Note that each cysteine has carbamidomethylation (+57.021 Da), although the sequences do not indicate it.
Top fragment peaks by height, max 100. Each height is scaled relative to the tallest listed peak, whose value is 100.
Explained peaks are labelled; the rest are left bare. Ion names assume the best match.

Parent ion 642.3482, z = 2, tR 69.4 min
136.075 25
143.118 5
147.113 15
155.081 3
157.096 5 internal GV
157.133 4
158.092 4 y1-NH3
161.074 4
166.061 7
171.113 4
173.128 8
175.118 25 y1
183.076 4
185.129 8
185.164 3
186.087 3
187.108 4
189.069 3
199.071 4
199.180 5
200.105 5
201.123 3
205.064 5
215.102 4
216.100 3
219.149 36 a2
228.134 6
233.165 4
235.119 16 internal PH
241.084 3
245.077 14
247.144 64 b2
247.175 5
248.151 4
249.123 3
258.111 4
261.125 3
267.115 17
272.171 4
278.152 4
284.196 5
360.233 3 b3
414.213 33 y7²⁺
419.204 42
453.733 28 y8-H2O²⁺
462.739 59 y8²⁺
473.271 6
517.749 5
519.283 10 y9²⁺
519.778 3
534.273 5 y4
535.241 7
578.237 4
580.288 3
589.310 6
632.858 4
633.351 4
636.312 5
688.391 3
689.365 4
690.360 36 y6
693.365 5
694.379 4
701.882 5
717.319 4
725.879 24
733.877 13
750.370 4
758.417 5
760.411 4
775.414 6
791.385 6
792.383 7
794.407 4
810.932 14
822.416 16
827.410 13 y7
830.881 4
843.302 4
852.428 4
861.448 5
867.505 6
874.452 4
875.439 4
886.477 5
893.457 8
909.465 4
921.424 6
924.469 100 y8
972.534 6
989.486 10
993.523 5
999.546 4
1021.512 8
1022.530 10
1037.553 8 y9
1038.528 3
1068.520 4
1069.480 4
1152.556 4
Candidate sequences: {"VFIPHGVIMDR": "99%"}
Molecular formula: C59H94N16O14S
Monoisotopic mass: 1282.6856 Da
Error: -2.9 ppm
Intensity explained: 46%
Cleavages seen: 6 of 10
Source protein: Hypoxanthine-guanine phosphoribosyltransferase (HPRT1, P00494)
Position in protein: 35-45
Taxon: Cricetulus griseus

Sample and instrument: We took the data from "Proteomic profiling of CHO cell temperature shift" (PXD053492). Species sampled: Cricetulus griseus. Conditions of this sample: strain: CHO-K1 (monoclonal antibody producing); material: cells; medium: SFM-II; treatment: temperature shift to 31 °C. Proteins were proteolysed with trypsin. Instrument used: Orbitrap Eclipse. Fragmentation used: HCD.